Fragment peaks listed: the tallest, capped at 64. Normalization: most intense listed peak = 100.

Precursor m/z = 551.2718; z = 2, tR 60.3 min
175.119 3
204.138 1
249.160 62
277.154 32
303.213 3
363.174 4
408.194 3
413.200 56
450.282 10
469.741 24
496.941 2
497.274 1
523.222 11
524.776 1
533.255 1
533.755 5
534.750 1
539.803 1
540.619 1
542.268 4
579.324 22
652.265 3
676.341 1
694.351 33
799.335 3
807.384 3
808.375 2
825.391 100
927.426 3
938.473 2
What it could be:
1. YLMDEFKR: 99%
PTMs: none | Elemental formula: C50H76N12O14S | Theoretical neutral mass: 1100.5325 Da | Mass error: -3.1 ppm | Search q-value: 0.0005 | Measured neutral mass: 1100.529 Da
Peak annotations:
175.119 3 y1
204.138 1 unknown
249.160 62 a2
277.154 32 b2
303.213 3 y2
363.174 4 unknown
408.194 3 b3
413.200 56 y6^2
450.282 10 y3
469.741 24 y7^2
496.941 2 unknown
497.274 1 unknown
523.222 11 b4
524.776 1 unknown
533.255 1 unknown
533.755 5 unknown
534.750 1 unknown
539.803 1 unknown
540.619 1 unknown
542.268 4 precursor-H2O^2
579.324 22 y4
652.265 3 b5
676.341 1 y5-H2O
694.351 33 y5
799.335 3 b6
807.384 3 y6-H2O
808.375 2 unknown
825.391 100 y6
927.426 3 b7
938.473 2 y7

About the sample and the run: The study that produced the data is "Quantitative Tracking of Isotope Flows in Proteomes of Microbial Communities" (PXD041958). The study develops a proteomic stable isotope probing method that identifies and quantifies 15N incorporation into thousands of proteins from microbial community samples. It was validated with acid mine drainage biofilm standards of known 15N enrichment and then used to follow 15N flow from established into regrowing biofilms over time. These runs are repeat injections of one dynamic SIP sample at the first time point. Chemoautotrophic acid mine drainage biofilms grown in laboratory bioreactors with (15NH4)2SO4 as nitrogen source; whole-cell protein extract digested and analysed by LC-MS/MS on an LTQ Orbitrap Velos with Orbitrap MS2. Recorded for this sample: organism: acid mine drainage microbial community; material: biofilm; time: time point 0; setting: laboratory bioreactor, 40 °C, aerobic. Peptides were generated by digestion with trypsin. Fragmentation: CID; instrument: LTQ Orbitrap Velos.